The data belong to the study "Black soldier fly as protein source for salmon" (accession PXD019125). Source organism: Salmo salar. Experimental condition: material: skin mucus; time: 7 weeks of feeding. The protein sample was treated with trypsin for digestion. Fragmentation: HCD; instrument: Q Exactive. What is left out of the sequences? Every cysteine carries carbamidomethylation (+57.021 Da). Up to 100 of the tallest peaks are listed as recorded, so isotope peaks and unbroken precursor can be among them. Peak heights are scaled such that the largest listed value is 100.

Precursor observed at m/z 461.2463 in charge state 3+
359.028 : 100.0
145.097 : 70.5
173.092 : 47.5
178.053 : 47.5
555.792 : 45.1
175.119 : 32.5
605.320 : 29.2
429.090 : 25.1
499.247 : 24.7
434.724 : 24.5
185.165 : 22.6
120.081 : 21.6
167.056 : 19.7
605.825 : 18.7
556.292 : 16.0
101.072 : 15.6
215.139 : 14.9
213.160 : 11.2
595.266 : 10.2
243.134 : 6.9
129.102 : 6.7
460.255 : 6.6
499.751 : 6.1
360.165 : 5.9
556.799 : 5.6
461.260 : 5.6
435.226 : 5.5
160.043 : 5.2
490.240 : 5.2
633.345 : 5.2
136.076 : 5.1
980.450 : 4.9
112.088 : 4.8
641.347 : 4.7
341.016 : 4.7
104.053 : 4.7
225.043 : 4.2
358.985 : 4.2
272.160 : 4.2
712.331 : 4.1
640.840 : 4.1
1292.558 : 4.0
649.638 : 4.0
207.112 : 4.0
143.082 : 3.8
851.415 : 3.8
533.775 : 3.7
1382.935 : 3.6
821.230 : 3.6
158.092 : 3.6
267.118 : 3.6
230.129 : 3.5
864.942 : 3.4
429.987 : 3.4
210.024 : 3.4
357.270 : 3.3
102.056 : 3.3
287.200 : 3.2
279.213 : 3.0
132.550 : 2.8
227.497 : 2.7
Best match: TAVLESMTAFRR (high)
Mods: none
Precursor error: -0.9 ppm
Intensity explained: 57%
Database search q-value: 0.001
Measured neutral mass: 1380.717 Da
Stretches of unproven order: S6-R11
Assignments:
145.097 → a2
173.092 → b2
555.792 → y9++
175.119 → y1
605.320 → y10++
499.247 → y8++
434.724 → y7++
185.165 → int VL-CO
120.081 → immonium F
605.825 → y10++ isotope
556.292 → y9++ isotope
215.139 → int LE-CO
213.160 → int VL
243.134 → int LE
499.751 → y8++ isotope
435.226 → y7++ isotope
490.240 → y8-H2O++
633.345 → y5-NH3
980.450 → y8-NH3
112.088 → immonium R-NH3
641.347 → y11++ isotope
104.053 → immonium M
272.160 → b3
640.840 → y11++
851.415 → y7-NH3
158.092 → y1-NH3
102.056 → immonium E